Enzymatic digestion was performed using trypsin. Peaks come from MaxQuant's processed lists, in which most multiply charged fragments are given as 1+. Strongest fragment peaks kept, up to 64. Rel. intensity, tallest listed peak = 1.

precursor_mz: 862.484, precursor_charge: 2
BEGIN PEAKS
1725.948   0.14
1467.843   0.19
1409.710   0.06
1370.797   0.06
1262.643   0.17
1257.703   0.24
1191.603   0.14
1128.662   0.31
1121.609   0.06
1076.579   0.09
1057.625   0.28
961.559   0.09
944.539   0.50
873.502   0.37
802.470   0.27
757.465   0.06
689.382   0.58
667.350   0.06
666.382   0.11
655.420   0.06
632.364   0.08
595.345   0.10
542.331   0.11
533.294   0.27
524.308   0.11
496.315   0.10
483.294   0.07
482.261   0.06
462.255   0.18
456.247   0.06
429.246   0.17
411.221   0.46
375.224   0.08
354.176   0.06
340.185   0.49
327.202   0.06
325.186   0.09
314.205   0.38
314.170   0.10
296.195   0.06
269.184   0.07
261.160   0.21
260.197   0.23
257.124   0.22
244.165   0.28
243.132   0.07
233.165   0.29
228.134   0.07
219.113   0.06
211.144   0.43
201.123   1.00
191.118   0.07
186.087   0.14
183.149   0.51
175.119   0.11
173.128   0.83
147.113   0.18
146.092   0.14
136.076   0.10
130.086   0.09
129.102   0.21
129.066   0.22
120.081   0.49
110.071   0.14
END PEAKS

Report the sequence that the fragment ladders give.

Precursor (2+) at m/z 862.484: neutral mass 1722.953 Da.

From a start of water plus a proton (19.018), the y ions read from the C-terminal end:
y1 147.113: +128.095 = K
y2 260.197: +113.084 = L/I
y3 375.224: +115.027 = D
y4 462.255: +87.031 = S
y5 533.294: +71.039 = A
y6 632.364: +99.070 = V
y7 689.382: +57.018 = G
y8 802.470: +113.088 = L/I
y9 873.502: +71.032 = A
y10 944.539: +71.037 = A
y11 1057.625: +113.086 = L/I
y12 1128.662: +71.037 = A
y13 1257.703: +129.041 = E
y14 1370.797: +113.094 = L/I
y15 1467.843: +97.046 = P
From the end of the y ladder to the whole peptide (MH+): 256.12 = possibly Q + Q

b series, N-terminal end first, starting from the mass of a proton (1.007):
b ion 129.066: +128.059 = possibly Q, or A + G (order not shown)
b ion 257.124: +128.058 = Q
b ion 354.176: +97.052 = P

Reading, N- to C-terminus: [128.059 Da]QPLEALAALGVASDLK (unresolved stretches are given as masses). I and L are not distinguished.

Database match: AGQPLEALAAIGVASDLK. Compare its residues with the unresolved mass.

128.059: AG, 128.059 by calculation
Calculated mass 1722.952 Da; observed 1722.953 Da.

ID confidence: 99%
Peaks accounted for:
ion	m/z
b2	129.066
y1-H2O	129.102
y1-NH3	130.086
y1	147.113
internal GVA	228.134
b3	257.124
y2	260.197
internal LEA	314.170
internal ALAA	327.202
internal PLE	340.185
b4	354.176
y3	375.224
internal PLEA	411.221
y4	462.255
internal PLEAL	524.308
y5	533.294
internal PLEALA	595.345
y6	632.364
y7	689.382
y8	802.470
y9	873.502
y10	944.539
y11	1057.625
y12	1128.662
y13	1257.703
y14	1370.797
y15	1467.843